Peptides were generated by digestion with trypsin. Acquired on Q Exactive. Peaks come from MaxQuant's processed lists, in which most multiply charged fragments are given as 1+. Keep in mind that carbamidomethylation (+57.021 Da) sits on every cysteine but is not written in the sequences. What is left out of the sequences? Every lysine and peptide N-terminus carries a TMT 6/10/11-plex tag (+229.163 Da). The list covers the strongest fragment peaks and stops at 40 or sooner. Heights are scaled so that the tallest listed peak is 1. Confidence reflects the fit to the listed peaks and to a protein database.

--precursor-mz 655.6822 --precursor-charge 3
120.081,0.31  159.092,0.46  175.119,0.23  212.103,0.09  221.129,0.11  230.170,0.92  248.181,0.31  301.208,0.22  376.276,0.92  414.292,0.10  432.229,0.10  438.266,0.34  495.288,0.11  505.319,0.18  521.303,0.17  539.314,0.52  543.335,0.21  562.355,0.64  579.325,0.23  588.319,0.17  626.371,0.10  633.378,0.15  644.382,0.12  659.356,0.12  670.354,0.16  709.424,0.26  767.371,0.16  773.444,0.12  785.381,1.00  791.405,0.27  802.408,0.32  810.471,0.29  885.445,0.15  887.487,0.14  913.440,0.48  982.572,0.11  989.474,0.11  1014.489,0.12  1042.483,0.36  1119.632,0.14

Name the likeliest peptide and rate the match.
AHTMDQEITFWK
Certainty: confident

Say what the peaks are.
376.276 → y1+
562.355 → y2+
709.424 → y3+
810.471 → y4+
301.208 → b1+
438.266 → b2+
539.314 → b3+
670.354 → b4+
785.381 → b5+
913.440 → b6+
1042.483 → b7+
521.303 → b3-H2O+
767.371 → b5-H2O+
885.445 → a6+
1014.489 → a7+
120.081 → imm(F)
159.092 → imm(W)
230.170 → tag ion